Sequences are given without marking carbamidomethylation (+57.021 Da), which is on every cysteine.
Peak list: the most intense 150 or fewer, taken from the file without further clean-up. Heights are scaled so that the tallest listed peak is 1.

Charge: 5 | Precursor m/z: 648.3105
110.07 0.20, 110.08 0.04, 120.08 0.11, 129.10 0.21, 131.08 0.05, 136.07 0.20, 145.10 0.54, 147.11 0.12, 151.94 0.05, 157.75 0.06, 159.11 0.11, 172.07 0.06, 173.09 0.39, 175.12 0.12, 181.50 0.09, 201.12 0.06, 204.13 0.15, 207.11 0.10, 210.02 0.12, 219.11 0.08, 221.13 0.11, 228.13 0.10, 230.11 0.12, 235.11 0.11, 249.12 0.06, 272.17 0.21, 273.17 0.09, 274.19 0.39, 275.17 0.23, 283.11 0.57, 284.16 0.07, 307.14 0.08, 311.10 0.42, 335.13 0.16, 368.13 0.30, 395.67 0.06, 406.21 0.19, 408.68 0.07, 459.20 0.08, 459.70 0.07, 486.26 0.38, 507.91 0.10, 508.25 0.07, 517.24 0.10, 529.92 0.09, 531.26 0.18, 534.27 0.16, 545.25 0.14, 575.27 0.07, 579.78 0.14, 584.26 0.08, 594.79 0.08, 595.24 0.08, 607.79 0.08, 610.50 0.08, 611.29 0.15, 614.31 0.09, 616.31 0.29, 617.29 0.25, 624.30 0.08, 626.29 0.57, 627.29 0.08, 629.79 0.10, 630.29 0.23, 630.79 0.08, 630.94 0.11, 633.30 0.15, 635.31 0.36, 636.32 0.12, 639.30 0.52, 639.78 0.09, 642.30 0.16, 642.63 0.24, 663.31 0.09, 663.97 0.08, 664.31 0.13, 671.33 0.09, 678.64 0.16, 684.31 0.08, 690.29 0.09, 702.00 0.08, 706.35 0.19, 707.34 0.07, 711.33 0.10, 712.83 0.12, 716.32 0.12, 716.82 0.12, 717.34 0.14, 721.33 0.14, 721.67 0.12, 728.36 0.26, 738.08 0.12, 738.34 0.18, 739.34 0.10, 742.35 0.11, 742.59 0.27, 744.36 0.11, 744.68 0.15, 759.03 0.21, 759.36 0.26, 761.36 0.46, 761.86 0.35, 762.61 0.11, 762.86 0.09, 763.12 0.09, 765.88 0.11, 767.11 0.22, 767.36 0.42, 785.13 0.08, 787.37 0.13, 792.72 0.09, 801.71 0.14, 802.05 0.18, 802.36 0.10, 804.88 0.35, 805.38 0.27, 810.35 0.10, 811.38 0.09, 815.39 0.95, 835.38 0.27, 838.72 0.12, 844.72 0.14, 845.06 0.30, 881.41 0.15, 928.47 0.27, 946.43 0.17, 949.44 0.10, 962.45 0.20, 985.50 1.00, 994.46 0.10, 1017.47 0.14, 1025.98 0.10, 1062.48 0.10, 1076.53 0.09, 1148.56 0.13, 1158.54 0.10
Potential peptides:
1. TAVTSHSHMHVQDVTQHHQLQEATQMAGK [99%]
Chemical formula: C134H213N45O45S2; Mass error: -1.3 ppm; Explained intensity: 25%; Cleavages seen: 17 of 28; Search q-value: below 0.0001
Fragment matches: {"147.11": "y1", "204.13": "y2", "275.17": "y3", "406.21": "y4", "534.27": "y5", "635.31": "y6", "706.35": "y7", "835.38": "y8", "1076.53": "y10", "671.33": "y12 2+", "173.09": "b2", "684.31": "b7", "545.25": "b10 2+", "594.79": "b11 2+", "716.32": "b13 2+", "1017.47": "b18 2+", "678.64": "b18 3+", "721.33": "b19 3+", "759.03": "b20 3+", "801.71": "b21 3+", "844.72": "b22 3+", "129.10": "y1-H2O", "517.24": "y5-NH3", "946.43": "y9-NH3", "145.10": "a2", "110.07": "Imm-H", "636.32": "y6 13C", "716.82": "b13 2+ 13C", "721.67": "b19 3+ 13C", "759.36": "b20 3+ 13C", "802.05": "b21 3+ 13C", "845.06": "b22 3+ 13C"}
Another precursor seems to contribute: M(ox)YGLSNQPDVR/2 at m/z 648.31, with y1 175.12, y2 274.19, b2 311.10, b3 368.13, y4 486.26, y6 728.36, y7 815.39, y8 928.47, y9 985.50, y10 1148.56

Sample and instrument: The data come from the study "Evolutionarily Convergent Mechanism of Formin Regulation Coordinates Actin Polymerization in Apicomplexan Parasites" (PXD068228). Taxon: Toxoplasma gondii ME49. Experimental condition: strain: ME49; extract: in-gel tryptic digest. Proteins were proteolysed with trypsin. Instrument used: Orbitrap Eclipse.